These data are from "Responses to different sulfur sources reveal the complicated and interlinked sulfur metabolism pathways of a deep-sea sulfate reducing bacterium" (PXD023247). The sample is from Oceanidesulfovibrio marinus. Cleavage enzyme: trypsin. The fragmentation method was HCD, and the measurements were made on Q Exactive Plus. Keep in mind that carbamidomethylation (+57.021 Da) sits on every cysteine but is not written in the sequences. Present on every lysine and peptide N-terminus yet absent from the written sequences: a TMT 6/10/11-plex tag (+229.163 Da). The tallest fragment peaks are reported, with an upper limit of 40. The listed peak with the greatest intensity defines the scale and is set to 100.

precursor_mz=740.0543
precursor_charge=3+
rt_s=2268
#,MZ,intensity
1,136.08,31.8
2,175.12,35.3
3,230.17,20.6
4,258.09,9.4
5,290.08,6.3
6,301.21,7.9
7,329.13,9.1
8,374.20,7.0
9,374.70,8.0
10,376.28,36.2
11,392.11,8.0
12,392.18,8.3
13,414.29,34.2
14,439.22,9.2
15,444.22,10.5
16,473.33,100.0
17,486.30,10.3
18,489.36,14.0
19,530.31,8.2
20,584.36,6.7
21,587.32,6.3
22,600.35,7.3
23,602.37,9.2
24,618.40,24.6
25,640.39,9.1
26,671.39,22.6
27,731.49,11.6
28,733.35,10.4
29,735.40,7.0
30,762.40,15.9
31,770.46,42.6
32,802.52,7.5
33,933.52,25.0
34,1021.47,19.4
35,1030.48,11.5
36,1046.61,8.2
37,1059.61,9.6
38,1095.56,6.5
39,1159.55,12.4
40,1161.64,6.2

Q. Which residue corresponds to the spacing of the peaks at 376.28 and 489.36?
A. They sit 113.08 apart, and that matches leucine or isoleucine (L/I) (residue mass 113.08).

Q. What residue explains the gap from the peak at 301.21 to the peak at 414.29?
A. The distance between the peaks is 113.08, which fits the residue mass of leucine or isoleucine (L/I), 113.08.

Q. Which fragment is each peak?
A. 376.28 [y1], 414.29 [b2], 618.40 [y3], 230.17 [cleaved tag], 489.36 [y2], 1159.55 [b8], 731.49 [y4], 1059.61 [y7], 329.13 [internal-PCA], 640.39 [b4], 530.31 [y7^2], 301.21 [b1], 802.52 [y5], 1095.56 [b8-64]

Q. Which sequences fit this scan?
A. AIPEM(ox)QEDPCAIEIK
P(correct): 0.99

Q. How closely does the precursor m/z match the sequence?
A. The computed m/z is 740.0548; the error is therefore -0.7 ppm.

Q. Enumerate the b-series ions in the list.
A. b1, b2, b4 and b8.